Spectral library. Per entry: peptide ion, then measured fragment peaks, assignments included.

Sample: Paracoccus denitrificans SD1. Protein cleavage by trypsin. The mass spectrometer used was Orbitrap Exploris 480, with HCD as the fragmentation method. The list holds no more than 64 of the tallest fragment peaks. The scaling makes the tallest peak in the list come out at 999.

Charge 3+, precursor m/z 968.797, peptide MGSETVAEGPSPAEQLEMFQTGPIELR
211.14	75	PI internal
215.10	74	?
243.13	80	LE internal
251.12	74	?
282.18	107	?
288.20	295	y2
298.14	130	PAE internal
316.15	95	?
381.25	119	?
417.24	199	y3
419.24	94	?
426.20	162	PAEQ internal
444.25	141	?
488.18	103	b5-H2O
494.34	93	?
539.24	79	?
569.24	86	?
587.25	220	b6-H2O
597.32	76	?
605.26	143	b6
627.38	410	y5
658.28	115	b7-H2O
667.30	149	?
668.31	125	?
669.40	151	?
670.40	74	?
676.29	101	b7
684.40	999	y6
785.45	819	y7
787.33	166	b8-H2O
792.86	75	?
805.34	257	b8
837.48	399	?
862.36	89	b9
867.38	83	?
868.45	80	?
895.49	80	y8-H2O
896.49	131	y8-NH3
908.52	132	?
909.41	153	?
910.43	75	?
913.51	523	y8
921.47	82	y16-NH3++
929.96	79	y16++
1028.42	79	?
1036.58	223	?
1046.45	176	b11
1048.01	88	?
1048.51	165	?
1060.58	619	y9
1104.56	140	?
1109.51	98	?
1149.66	72	?
1154.10	97	?
1189.61	107	?
1191.62	514	y10
1214.54	80	b13
1237.68	73	?
1294.69	153	?
1295.18	322	?
1320.66	483	y11
1343.58	114	b14
1433.74	142	y12
1471.63	144	b15
Probability correct: 99%

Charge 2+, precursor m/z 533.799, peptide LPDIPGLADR
74.06	23	?
84.05	53	?
84.08	136	?
86.10	999	imm. L/I
97.36	31	?
97.37	22	?
101.07	22	?
102.06	57	?
104.05	78	?
110.07	127	?
112.09	19	imm. R-NH3
115.09	18	?
120.08	167	?
129.10	163	?
130.09	45	?
136.08	121	?
143.12	76	?
147.11	84	?
157.13	141	LA-CO internal
158.09	23	y1-NH3
159.09	53	?
171.15	93	?
173.13	48	?
175.12	263	y1
183.15	87	a2
185.09	23	PD-CO internal
185.13	55	LA internal
199.14	46	?
199.18	19	?
201.12	56	?
211.14	80	b2
213.09	380	PD internal
215.14	23	?
222.66	41	?
225.04	43	?
233.16	23	?
239.10	46	?
262.15	22	?
263.07	23	?
298.18	23	a3
308.16	17	b3-H2O
314.68	71	y6++
326.17	422	b3
376.15	19	?
411.26	115	a4
439.26	51	b4
477.26	123	y9++
553.32	23	?
621.33	21	?
628.34	771	y6
628.45	19	?
643.76	38	?
650.81	20	?
658.31	18	?
666.40	18	?
671.37	22	?
692.38	73	?
698.79	19	?
729.35	24	?
741.42	93	y7
772.37	20	?
856.45	165	y8
953.50	61	y9
1000.47	20	?
Probability correct: 99%

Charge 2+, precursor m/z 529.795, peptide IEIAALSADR
74.06	34	?
78.15	22	?
84.05	37	imm. E-H2O
84.08	53	?
86.10	999	imm. L/I
90.72	25	?
97.36	24	?
101.07	26	?
102.06	59	imm. E
110.07	44	?
112.09	20	imm. R-NH3
120.08	37	?
129.10	88	?
130.09	25	?
136.08	141	?
141.10	24	?
143.12	68	?
147.11	42	?
155.08	21	?
157.13	68	IA-CO internal
159.09	21	?
169.13	41	?
171.11	32	?
173.13	139	LS-CO internal
175.12	215	y1
185.13	95	IA internal
185.16	58	?
197.13	49	?
201.12	57	LS internal
211.14	18	?
213.16	23	?
215.14	442	a2
243.13	780	b2
251.10	46	?
256.16	63	IAA internal
272.12	28	?
296.16	21	EIA-H2O internal
306.16	35	?
314.17	33	EIA internal
355.19	18	?
356.22	92	b3
361.18	32	y3
367.20	23	?
385.21	44	EIAA internal
408.20	18	?
427.26	21	b4
448.22	155	y4
490.26	19	?
498.29	18	b5
501.28	34	?
509.79	83	?
561.30	181	y5
567.31	18	?
572.32	37	?
632.34	291	y6
635.32	44	?
659.37	21	?
703.37	476	y7
709.38	49	?
816.46	479	y8
822.45	21	?
859.53	65	?
927.48	21	y9-H2O
945.50	102	y9
Probability correct: 99%

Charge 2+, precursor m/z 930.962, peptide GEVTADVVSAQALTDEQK
132.18	45	?
147.11	33	y1
159.08	52	a2
187.07	235	b2
201.12	96	VT internal
242.15	36	?
257.16	34	y2-H2O
258.14	201	a3
275.17	86	y2
286.14	253	b3
288.12	166	TAD internal
312.16	45	?
341.15	85	?
359.19	62	a4
369.18	140	b4-H2O
371.23	30	?
385.21	78	ADVV internal
386.20	88	y3-H2O
387.19	370	b4
395.19	39	?
404.21	60	y3
440.21	105	b5-H2O
441.23	36	?
458.21	57	?
468.25	71	?
471.26	36	?
486.26	106	?
509.24	31	?
519.24	161	y4
527.25	36	?
537.23	38	?
555.24	174	b6-H2O
573.25	197	b6
604.31	32	?
620.29	302	y5
626.31	51	?
627.30	63	?
636.29	32	?
644.33	73	a7
654.31	179	b7-H2O
672.32	250	b7
733.37	193	y6
753.37	48	b8-H2O
771.39	88	b8
786.39	30	y7-H2O
804.41	258	y7
806.36	36	?
914.45	45	y8-H2O
915.44	126	y8-NH3
1003.50	300	y9
1035.43	42	?
1072.53	43	y10-H2O
1073.52	37	y10-NH3
1090.54	999	y10
1164.47	73	?
1171.60	44	y11-H2O
1172.58	43	y11-NH3
1189.61	877	y11
1288.67	243	y12
1327.53	113	?
1403.70	368	y13
1474.74	182	y14
1490.60	97	?
1575.78	125	y15
Probability correct: 99%